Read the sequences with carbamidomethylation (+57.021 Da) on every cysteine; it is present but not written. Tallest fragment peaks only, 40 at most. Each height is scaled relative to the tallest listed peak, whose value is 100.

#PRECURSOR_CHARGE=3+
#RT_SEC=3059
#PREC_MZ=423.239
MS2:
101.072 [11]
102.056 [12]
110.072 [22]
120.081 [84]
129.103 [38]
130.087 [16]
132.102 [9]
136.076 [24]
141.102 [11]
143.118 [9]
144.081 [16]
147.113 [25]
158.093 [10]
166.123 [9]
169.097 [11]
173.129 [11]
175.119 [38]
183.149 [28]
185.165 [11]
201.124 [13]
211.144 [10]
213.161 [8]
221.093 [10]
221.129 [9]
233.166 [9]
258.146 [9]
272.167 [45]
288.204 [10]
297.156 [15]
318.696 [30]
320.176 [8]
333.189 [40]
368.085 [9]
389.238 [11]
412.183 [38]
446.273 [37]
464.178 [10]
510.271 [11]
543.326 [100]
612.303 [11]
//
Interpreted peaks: 101.072 Imm-Q | 141.102 a2 | 158.093 y1-NH3 | 169.097 b2 | 173.129 internal IS-CO | 175.119 y1 | 183.149 internal LP-CO | 201.124 internal IS | 211.144 internal LP | 272.167 y5^2+ | 297.156 b3 | 333.189 y3 | 412.183 b4 | 446.273 y4 | 543.326 y5 | 612.303 b6
Leading candidate: PAQDISLPLSAR (0.99)
Modifications: none | Molecular formula: C55H94N16O18 | Calculated mass: 1266.6932 Da | Explained intensity: 51% | Bond coverage: 8 of 11 | Protein match: Angiomotin (AMOT, Q4VCS5) | Species: Homo sapiens | Neutral mass: 1266.695 Da | Residues whose order the peaks leave open: P1-A2, I5-S6, S10-A11

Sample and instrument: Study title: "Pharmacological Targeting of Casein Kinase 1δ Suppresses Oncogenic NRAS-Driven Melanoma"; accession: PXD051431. The biological material was derived from Homo sapiens. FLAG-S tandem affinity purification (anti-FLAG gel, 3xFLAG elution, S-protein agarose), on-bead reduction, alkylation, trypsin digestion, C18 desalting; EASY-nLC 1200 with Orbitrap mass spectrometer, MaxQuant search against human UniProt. Experimental condition: strain: SK-MEL-103; material: cells; treatment: bait: empty vector (FLAG-S); extract: tandem affinity purification (anti-FLAG then S-protein). The digestion used trypsin. Instrument used: Q Exactive. Fragmentation used: HCD.